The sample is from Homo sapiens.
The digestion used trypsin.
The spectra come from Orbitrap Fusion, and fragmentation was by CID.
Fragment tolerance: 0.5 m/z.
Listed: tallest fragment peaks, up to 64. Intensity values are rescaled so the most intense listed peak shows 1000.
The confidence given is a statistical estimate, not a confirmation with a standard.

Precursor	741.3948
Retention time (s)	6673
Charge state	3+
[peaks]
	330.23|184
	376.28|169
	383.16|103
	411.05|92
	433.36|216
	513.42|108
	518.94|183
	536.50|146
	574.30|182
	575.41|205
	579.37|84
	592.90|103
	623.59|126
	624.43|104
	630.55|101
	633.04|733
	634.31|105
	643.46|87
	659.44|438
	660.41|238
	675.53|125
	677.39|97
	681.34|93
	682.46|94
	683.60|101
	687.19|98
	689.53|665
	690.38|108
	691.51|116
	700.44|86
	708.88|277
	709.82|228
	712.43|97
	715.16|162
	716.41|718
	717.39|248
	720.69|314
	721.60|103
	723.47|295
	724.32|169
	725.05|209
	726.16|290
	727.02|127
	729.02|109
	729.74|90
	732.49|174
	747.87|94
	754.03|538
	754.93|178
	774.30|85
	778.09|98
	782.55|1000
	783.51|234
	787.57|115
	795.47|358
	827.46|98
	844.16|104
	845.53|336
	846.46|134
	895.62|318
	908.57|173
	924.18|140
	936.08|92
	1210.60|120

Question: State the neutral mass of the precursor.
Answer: Result 2221.163 Da; calc: (m/z − 1.00728) × 3.

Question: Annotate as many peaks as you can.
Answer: 376.28 y1 | 433.36 y2 | 659.44 y4 | 716.41 y5 | 845.53 y6 | 518.94 b8²⁺ | 575.41 b9²⁺ | 633.04 b10²⁺ | 689.53 b11²⁺ | 754.03 b12²⁺ | 782.55 b13²⁺ | 895.62 b15²⁺ | 924.18 b16²⁺ | 827.46 y6-H2O | 660.41 y4 isotope | 717.39 y5 isotope | 846.46 y6 isotope

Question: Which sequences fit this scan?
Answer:
1. [TMT6plex]-HVDVSGPDIDIEGPEGK[TMT6plex] - 99%